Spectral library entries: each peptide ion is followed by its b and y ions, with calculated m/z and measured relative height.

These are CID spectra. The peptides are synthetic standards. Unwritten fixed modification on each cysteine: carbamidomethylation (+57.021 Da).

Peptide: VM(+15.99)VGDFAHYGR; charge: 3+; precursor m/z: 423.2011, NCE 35
[
175.119 (int. 6) y1
198.106 (int. 1) y3^2
232.140 (int. 21) y2
247.111 (int. 144) b2
266.635 (int. 64) y4^2
302.154 (int. 11) y5^2
346.180 (int. 57) b3
375.688 (int. 209) y6^2
395.204 (int. 84) y3
403.201 (int. 13) b4
433.201 (int. 25) y7^2
437.200 (int. 24) b8^2
461.712 (int. 278) y8^2
511.246 (int. 1000) y9^2
518.228 (int. 50) b5
532.263 (int. 49) y4
547.242 (int. 5) b10^2
584.764 (int. 221) y10^2
603.300 (int. 26) y5
665.296 (int. 10) b6
736.333 (int. 7) b7
750.368 (int. 8) y6
865.395 (int. 2) y7
922.417 (int. 6) y8
]

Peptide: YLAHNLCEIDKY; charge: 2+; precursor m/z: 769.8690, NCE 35
[
277.155 (int. 106) b2
310.176 (int. 263) y2
348.192 (int. 46) b3
414.184 (int. 6) y6^2
425.203 (int. 278) y3
485.251 (int. 161) b4
501.229 (int. 68) b8^2
538.287 (int. 190) y4
557.771 (int. 40) b9^2
596.277 (int. 541) y9^2
599.294 (int. 204) b5
615.285 (int. 79) b10^2
631.795 (int. 849) y10^2
667.330 (int. 149) y5
679.332 (int. 174) b11^2
688.337 (int. 275) y11^2
712.378 (int. 339) b6
827.360 (int. 231) y6
872.408 (int. 215) b7
940.444 (int. 189) y7
1001.451 (int. 452) b8
1054.487 (int. 610) y8
1114.535 (int. 853) b9
1191.546 (int. 240) y9
1229.562 (int. 1000) b10
1262.583 (int. 261) y10
1357.657 (int. 34) b11
1375.667 (int. 14) y11
]

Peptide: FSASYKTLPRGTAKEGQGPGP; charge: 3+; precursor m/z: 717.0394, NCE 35
[
235.108 (int. 45) b2
270.145 (int. 103) y3
306.145 (int. 14) b3
327.166 (int. 60) y4
385.196 (int. 5) y8^2
393.177 (int. 33) b4
393.195 (int. 33) b7^2
420.714 (int. 3) y9^2
455.225 (int. 12) y5
471.238 (int. 8) y10^2
498.263 (int. 4) b9^2
512.246 (int. 40) y6
556.240 (int. 51) b5
576.314 (int. 102) b10^2
626.326 (int. 375) y13^2
641.289 (int. 104) y7
655.349 (int. 97) b12^2
682.868 (int. 243) y14^2
684.335 (int. 208) b6
690.867 (int. 75) b13^2
733.392 (int. 798) y15^2
754.915 (int. 76) b14^2
769.384 (int. 28) y8
785.383 (int. 76) b7
797.439 (int. 1000) y16^2
819.436 (int. 104) b15^2
840.421 (int. 21) y9
847.947 (int. 52) b16^2
878.971 (int. 718) y17^2
898.467 (int. 112) b8
911.976 (int. 318) b17^2
922.487 (int. 792) y18^2
940.487 (int. 584) b18^2
941.469 (int. 195) y10
958.005 (int. 726) y19^2
989.013 (int. 13) b19^2
995.520 (int. 16) b9
998.490 (int. 71) y11
1001.521 (int. 233) y20^2
1017.524 (int. 171) b20^2
1151.621 (int. 4) b10
1154.591 (int. 4) y12
1251.644 (int. 14) y13
1364.728 (int. 10) y14
1380.727 (int. 2) b13
1465.776 (int. 2) y15
]

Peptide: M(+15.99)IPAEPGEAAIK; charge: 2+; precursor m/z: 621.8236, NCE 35
[
260.197 (int. 9) y2
261.127 (int. 190) b2
331.234 (int. 3) y3
343.198 (int. 1) y7^2
358.180 (int. 8) b3
402.271 (int. 11) y4
429.217 (int. 13) b4
491.764 (int. 568) y10^2
531.314 (int. 2) y5
548.306 (int. 4) y11^2
558.259 (int. 80) b5
588.335 (int. 4) y6
655.312 (int. 1) b6
685.388 (int. 168) y7
712.333 (int. 1) b7
814.430 (int. 37) y8
841.376 (int. 6) b8
885.468 (int. 22) y9
912.413 (int. 2) b9
982.520 (int. 1000) y10
983.450 (int. 388) b10
1095.604 (int. 5) y11
1096.534 (int. 10) b11
]